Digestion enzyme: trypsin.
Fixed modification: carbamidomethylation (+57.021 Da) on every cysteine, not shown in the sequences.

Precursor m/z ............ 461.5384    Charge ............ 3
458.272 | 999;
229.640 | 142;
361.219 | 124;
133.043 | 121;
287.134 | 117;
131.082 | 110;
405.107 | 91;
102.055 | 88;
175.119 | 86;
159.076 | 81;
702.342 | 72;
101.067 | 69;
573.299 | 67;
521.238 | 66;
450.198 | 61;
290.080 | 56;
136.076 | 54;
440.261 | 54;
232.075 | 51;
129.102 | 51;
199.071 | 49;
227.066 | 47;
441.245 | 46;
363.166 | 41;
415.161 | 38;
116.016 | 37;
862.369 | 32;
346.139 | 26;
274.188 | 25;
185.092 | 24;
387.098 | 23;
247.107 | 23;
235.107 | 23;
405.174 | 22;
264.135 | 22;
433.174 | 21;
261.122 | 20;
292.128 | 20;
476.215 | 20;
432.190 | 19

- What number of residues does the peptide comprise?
  It contains 12 residues.

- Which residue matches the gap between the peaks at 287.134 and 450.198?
  A difference of 163.064 is observed; it matches tyrosine (Y), residue mass 163.063.

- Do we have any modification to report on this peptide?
  No, there is none to report.

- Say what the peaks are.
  {"175.119": "y(1)", "274.188": "y(2)", "361.219": "y(3)", "458.272": "y(4)", "229.640": "y(4)^2+", "573.299": "y(5)", "702.342": "y(6)", "862.369": "y(7)", "159.076": "b(2)", "287.134": "b(3)", "450.198": "b(4)", "521.238": "b(5)", "440.261": "y(4)-18", "441.245": "y(4)-17", "432.190": "b(4)-18", "433.174": "b(4)-17", "131.082": "a(2)", "185.092": "int PS", "232.075": "int AC", "235.107": "int YA", "264.135": "int QY-28", "290.080": "int CE", "292.128": "int QY", "363.166": "int AQY", "387.098": "int CED-18", "405.107": "int CED", "102.055": "imm E", "133.043": "imm C(cam)", "136.076": "imm Y"}

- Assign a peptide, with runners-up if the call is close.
  SAQYACEDPSVR
How sure: firm, 99%
Next best: none

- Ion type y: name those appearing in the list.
  y1, y2, y3, y4, y5, y6 and y7.

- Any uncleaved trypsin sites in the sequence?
  It has none.